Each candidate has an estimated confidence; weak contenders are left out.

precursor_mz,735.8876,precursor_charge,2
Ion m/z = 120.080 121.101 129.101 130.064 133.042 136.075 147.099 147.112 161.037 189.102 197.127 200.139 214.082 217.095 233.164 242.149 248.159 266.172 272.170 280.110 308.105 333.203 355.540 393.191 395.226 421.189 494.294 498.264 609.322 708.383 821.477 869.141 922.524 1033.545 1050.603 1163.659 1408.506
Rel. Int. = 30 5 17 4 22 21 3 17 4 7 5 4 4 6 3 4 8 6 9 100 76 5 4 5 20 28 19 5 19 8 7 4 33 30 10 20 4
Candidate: C(cam)FIQTLVDVFTK 99%
Molecular formula: C68H107N15O19S | Backbone bonds with an ion: 10 of 11 | Source protein: Caspase-14 (CASP14, P31944) | Position in protein: 186-197 | Organism: Homo sapiens | Stretches of unproven order: C1-F2
Assignments: 120.080 imm. F, 129.101 y1-H2O+, 133.042 a1+, 147.112 y1+, 242.149 internal IQ, 248.159 y2+, 280.110 a2+, 308.105 b2+, 393.191 a3+, 395.226 y3+, 421.189 b3+, 494.294 y4+, 609.322 y5+, 708.383 y6+, 821.477 y7+, 922.524 y8+, 1033.545 y9-NH3+, 1163.659 y10+

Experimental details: Sample species: Homo sapiens. Experimental condition: material: urine; clinical group: healthy; extract: protein fraction (ultrafiltration retentate, digested); fraction: fraction 3-5; method: LC-MS/MS, Q Exactive. The fragments were produced by HCD.